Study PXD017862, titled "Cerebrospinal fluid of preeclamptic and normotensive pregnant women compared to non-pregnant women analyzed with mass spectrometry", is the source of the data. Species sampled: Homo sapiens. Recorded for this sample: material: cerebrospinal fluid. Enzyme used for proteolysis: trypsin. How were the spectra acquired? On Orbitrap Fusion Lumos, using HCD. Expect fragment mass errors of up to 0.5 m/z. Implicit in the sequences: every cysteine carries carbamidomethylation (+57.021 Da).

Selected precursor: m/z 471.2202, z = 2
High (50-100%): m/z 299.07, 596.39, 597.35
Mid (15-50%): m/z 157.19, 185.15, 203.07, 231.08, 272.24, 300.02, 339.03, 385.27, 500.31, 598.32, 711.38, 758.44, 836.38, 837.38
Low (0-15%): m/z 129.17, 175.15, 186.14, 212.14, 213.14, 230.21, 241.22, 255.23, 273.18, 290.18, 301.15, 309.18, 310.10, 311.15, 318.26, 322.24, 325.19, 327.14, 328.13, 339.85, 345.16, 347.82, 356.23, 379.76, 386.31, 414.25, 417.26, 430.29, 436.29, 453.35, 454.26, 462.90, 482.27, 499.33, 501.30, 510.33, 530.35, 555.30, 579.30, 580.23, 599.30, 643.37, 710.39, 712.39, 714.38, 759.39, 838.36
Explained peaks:
m/z 175.15: y1 +R
m/z 272.24: y2 +P
m/z 385.27: y3 +L
m/z 500.31: y4 +N[Deamidated]
m/z 597.35: y5 +P
m/z 299.07: y5^2
m/z 711.38: y6 +N
m/z 356.23: y6^2
m/z 231.08: b2 +DD
m/z 345.16: b3 +N
m/z 157.19: y1-18
m/z 255.23: y2-17
m/z 482.27: y4-18
m/z 579.30: y5-18
m/z 327.14: b3-18
m/z 328.13: b3-17
m/z 203.07: a2
m/z 386.31: y3 13C
m/z 501.30: y4 13C
m/z 598.32: y5 13C
m/z 712.39: y6 13C
Interpretation: DDNPN[Deamidated]LPR [good, 90%]
Modifications: deamidation on N5; Share of listed intensity explained: 47%; Bonds covered: 6 of 7; Protein: Albumin (ALB, P02768); Position in protein: 131-138; Organism: Homo sapiens; Precursor neutral mass: 940.426 Da